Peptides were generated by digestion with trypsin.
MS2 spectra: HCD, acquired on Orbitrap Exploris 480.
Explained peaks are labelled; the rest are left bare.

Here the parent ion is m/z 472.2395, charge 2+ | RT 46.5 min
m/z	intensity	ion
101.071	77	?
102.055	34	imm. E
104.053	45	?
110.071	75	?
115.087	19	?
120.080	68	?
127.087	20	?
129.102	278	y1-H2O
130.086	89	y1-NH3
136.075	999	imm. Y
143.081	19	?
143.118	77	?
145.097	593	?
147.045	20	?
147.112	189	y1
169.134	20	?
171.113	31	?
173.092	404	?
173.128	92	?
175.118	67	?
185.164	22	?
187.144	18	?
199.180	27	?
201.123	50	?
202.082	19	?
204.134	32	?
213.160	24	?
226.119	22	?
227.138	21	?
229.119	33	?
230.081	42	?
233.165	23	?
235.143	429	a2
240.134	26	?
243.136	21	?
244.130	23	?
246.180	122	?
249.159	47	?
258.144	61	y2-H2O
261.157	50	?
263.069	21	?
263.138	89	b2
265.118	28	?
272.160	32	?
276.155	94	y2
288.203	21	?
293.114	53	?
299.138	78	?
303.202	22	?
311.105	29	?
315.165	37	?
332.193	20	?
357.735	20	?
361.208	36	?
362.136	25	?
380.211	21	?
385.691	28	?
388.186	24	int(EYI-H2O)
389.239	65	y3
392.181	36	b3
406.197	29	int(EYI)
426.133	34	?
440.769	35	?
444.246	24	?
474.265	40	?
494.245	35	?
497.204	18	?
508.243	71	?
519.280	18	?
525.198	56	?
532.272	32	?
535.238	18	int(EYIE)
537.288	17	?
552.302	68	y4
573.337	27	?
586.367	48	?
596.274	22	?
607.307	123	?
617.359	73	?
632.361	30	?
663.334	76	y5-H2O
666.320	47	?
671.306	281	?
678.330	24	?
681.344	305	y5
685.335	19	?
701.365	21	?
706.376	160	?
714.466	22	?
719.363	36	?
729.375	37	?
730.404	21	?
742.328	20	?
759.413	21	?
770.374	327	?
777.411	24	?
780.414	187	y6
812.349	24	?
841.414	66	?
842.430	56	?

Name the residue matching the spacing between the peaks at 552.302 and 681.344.
Taking the difference yields 129.042, in agreement with glutamate (E), residue mass 129.043.

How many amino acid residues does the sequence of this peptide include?
7 amino acid residues.

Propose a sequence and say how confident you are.
YVEYIEK
Estimated confidence: 99%
Looks chimeric with: TAVYM[+15.9949]DVK, charge 2, m/z 471.73; its peaks: b2 173.092, y2 246.180, b3 272.160, y3 361.208, y4 508.243, y5 671.306, y6 770.374, y7 841.414